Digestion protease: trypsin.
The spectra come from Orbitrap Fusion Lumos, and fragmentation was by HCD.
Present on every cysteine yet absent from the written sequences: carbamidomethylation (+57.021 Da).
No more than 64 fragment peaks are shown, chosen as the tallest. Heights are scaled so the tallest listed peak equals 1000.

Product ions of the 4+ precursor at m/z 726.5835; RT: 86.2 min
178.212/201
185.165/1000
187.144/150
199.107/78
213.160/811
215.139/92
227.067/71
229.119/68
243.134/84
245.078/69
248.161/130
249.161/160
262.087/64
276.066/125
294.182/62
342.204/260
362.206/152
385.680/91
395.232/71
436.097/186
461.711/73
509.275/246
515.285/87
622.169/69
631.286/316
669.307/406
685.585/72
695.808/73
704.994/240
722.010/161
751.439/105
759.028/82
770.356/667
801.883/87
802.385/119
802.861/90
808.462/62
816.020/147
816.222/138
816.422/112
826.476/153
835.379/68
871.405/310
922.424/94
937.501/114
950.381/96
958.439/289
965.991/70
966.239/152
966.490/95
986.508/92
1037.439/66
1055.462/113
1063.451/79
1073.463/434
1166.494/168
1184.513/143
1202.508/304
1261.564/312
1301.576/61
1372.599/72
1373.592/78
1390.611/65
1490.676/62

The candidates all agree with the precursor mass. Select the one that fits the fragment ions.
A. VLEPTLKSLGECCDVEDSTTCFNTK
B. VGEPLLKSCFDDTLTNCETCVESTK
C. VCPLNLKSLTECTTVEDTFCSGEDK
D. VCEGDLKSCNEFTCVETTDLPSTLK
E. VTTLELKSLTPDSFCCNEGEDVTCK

Option A.

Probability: 0.99
Explained peaks:
a2+: 185.165
b2+: 213.160
y6+: 770.356
y9+: 1073.463
y5+: 669.307
y7+: 871.405
y10+: 1202.508
y8+: 958.439
b3+: 342.204
y4+: 509.275
internal CCD: 436.097
y3+: 362.206
internal TL-CO: 187.144
y2+: 248.161
internal CD: 276.066
b14++ isotope: 802.385
y9-H2O+: 1055.462
internal TL: 215.139
y6++: 385.680
b14++: 801.883
internal LE: 243.134
internal PT: 199.107
internal ED-H2O: 227.067
internal ED: 245.078
internal VE: 229.119
internal TC: 262.087
y11+: 1301.576